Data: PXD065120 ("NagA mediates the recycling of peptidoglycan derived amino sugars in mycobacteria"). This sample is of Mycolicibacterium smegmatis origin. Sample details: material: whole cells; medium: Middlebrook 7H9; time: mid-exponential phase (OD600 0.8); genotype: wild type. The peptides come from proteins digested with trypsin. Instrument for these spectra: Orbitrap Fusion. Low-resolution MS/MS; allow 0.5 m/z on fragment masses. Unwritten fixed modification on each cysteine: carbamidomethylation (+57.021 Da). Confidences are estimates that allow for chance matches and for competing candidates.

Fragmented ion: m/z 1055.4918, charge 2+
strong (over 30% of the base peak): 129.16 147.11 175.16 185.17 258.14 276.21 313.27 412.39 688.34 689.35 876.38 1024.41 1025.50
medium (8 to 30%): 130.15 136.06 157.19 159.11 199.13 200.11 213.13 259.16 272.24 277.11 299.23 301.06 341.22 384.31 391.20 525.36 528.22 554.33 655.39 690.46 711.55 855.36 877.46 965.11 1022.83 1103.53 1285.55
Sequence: LAQVLYHDWEAETYDEK - very high
PTMs: none
Calculated mass: 2108.9691 Da
Matched intensity: 53%
Backbone bonds with an ion: 12 of 16
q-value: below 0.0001
Precursor neutral mass: 2108.969 Da
Residues the ladder does not order: L1-A2, D8-E10, A11-E12
Peak identities: 313.27: b3, 129.16: y1-H2O, 412.39: b4, 276.21: y2, 258.14: y2-H2O, 688.34: b6, 185.17: b2, 147.11: y1, 136.06: imm. Y, 157.19: a2, 655.39: y5, 855.36: y7, 525.36: b5, 391.20: y3, 384.31: a4, 554.33: y4, 159.11: imm. W, 1285.55: y10